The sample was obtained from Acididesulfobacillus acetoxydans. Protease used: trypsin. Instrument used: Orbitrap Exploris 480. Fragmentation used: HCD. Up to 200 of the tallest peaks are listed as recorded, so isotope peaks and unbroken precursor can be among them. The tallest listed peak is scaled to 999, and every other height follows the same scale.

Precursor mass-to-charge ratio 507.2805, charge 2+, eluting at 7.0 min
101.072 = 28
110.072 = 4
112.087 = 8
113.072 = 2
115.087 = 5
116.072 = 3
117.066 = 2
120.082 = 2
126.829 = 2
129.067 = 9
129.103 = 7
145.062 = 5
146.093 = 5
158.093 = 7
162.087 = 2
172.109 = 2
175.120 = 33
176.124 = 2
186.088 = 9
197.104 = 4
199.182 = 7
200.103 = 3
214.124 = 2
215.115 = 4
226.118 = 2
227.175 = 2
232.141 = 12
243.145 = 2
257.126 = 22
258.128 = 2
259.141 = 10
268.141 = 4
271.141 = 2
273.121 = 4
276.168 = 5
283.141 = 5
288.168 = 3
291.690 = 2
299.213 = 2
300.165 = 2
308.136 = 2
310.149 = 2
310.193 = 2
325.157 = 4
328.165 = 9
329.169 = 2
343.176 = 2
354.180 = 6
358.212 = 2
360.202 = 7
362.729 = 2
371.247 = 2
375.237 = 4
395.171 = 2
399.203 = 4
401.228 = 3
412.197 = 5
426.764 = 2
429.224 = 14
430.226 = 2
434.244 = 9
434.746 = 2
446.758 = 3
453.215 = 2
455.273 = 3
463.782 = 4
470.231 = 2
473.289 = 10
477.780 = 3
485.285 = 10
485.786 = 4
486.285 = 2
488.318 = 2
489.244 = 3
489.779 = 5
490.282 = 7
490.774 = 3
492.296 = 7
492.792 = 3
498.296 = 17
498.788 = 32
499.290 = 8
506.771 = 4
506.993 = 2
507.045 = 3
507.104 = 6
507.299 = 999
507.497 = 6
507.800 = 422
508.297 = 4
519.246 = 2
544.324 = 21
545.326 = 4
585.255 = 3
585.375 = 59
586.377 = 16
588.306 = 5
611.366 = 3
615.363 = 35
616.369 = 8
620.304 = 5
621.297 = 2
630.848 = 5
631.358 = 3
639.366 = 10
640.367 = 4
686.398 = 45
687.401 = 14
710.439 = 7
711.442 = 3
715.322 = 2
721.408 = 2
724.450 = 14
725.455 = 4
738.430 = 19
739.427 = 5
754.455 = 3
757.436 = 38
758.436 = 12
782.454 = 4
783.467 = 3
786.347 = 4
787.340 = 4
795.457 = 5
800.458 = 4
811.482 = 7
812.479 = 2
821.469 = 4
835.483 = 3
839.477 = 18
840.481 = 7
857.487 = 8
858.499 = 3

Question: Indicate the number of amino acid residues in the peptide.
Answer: Residues: 11.

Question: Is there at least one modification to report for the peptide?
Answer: No.

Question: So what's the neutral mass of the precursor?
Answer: The calculation (m/z − 1.00728) × 2 returns 1012.546 Da.

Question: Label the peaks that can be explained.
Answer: 101.072 a2+ | 112.087 R-NH3 immonium | 129.067 b2+ | 158.093 y1-NH3+ | 175.120 y1+ | 176.124 y1+ isotope | 215.115 y2-NH3+ | 232.141 y2+ | 257.126 b3+ | 258.128 b3+ isotope | 271.141 internal-QAA | 310.149 b4-H2O+ | 328.165 b4+ | 329.169 b4+ isotope | 343.176 y3-NH3+ | 360.202 y3+ | 399.203 b5+ | 453.215 b6-NH3+ | 455.273 y4-H2O+ | 473.289 y4+ | 544.324 y5+ | 545.326 y5+ isotope | 615.363 y6+ | 616.369 y6+ isotope | 686.398 y7+ | 687.401 y7+ isotope | 757.436 y8+ | 758.436 y8+ isotope

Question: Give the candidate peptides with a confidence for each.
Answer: AGQAAAAIQGR [firm, 99%]

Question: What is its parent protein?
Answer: ATPase associated with various cellular activities AAA 3 (DEACI_1641, A0A8S0W2T7), residues 271 to 281.

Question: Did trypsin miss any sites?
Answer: Missed cleavages: none.